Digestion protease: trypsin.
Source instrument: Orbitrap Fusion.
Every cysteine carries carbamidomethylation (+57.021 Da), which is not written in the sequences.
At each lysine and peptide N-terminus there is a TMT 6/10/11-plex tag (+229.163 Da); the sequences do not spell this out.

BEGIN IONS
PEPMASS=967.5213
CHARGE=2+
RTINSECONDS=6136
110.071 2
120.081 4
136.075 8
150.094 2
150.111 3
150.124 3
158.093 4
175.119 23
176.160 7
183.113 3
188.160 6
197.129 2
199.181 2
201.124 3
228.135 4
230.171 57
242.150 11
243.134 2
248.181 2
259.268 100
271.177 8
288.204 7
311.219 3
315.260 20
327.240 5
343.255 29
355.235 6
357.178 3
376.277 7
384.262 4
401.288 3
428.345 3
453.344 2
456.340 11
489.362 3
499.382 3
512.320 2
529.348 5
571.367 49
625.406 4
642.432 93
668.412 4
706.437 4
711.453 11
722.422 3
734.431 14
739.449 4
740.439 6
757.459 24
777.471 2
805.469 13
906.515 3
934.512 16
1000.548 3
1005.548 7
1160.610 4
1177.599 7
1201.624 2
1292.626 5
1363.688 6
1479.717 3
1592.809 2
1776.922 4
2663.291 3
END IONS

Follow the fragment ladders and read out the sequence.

The neutral mass of the precursor (m/z 967.5213, 2+) is 1933.028 Da.

In the y series, reading runs from the C-terminus and begins at water plus a proton (19.018):
y1 175.119: +156.101 = R
y2 288.204: +113.085 = L/I
y3 401.288: +113.084 = L/I
y? 529.348: +128.060 = a gap (could be Q, or A + G, in either order)
y? 642.432: +113.084 = L/I
y? 757.459: +115.027 = perhaps D
y? 1000.548: +243.089 = a gap (could be D + Q, or E + N, or G + W, in either order)
y? 1363.688: +363.140 = a stretch of undetermined residues
What remains between the final y ion and the whole peptide (MH+)? 570.35 = a stretch of undetermined residues

Reading the b ions from the N-terminus, with a proton (1.007) as the start:
b1 343.255: +342.248 = L/I with the terminal +229.16
b2 456.340: +113.085 = L/I
b3 571.367: +115.027 = D
b4 734.431: +163.064 = Y
b5 805.469: +71.038 = A
b6 934.512: +129.043 = E
b7 1005.548: +71.036 = A
b9 1177.599: +172.051 = a gap (could be D + G, in either order)
b10 1292.626: +115.027 = perhaps D

Together the steps give LLDYAEA[172.051][115.027]L[128.060]LLR, with each open stretch written as its mass. Mass does not tell L from I, so L stands for either.

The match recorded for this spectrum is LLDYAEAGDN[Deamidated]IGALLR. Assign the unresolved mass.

GD weighs 172.048, for the gap of 172.051.
N[Deamidated] weighs 115.027, for the gap of 115.027.
GA weighs 128.059, for the gap of 128.060.
The whole peptide comes to 1933.036 Da, against 1933.028 measured.

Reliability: confident
Annotated peaks: y6 = 642.43, cleaved tag = 230.17, b3 = 571.37, b1 = 343.26, y7 = 757.46, y1 = 175.12, a1 = 315.26, b6 = 934.51, b4 = 734.43, b5 = 805.47, b2 = 456.34, int(IGA) = 242.15, imm. Y = 136.08, y2-17 = 271.18, b9 = 1177.60, b7 = 1005.55, y2 = 288.20, int(IGAL) = 355.24, y13 = 1363.69, y7-17 = 740.44, b10 = 1292.63, y5 = 529.35, y1-17 = 158.09, y6-17 = 625.41, y3-17 = 384.26, a4 = 706.44, y10 = 1000.55, a2 = 428.35, y3 = 401.29, int(N[Deamidated]IGA) = 357.18, a6 = 906.52, a5 = 777.47, y5-17 = 512.32